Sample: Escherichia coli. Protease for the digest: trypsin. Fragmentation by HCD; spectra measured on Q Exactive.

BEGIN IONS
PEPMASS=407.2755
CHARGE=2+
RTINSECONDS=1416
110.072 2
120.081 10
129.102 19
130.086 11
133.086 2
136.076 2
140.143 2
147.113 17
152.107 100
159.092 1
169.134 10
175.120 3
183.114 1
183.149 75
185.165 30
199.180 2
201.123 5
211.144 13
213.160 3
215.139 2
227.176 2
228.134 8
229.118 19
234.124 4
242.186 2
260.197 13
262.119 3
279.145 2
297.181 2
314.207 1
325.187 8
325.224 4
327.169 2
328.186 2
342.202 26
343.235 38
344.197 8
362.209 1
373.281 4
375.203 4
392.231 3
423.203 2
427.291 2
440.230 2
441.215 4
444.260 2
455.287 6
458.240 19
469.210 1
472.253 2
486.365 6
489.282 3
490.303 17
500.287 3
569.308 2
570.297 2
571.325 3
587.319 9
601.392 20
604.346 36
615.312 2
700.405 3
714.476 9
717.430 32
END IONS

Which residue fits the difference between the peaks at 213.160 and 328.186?
The spacing of 115.026 matches aspartate (D), whose residue mass is 115.027.

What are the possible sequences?
VIDLLIK 0.98

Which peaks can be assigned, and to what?
* 185.165 = a2
* 601.392 = y5
* 129.102 = y1-H2O
* 147.113 = y1
* 260.197 = y2
* 130.086 = y1-NH3
* 714.476 = y6
* 486.365 = y4
* 373.281 = y3
* 213.160 = b2
* 328.186 = b3
* 242.186 = y2-H2O

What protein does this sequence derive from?
N-acetylneuraminate lyase (nanA, P0A6L5), residues 242 to 248 (shared; other genes: 2).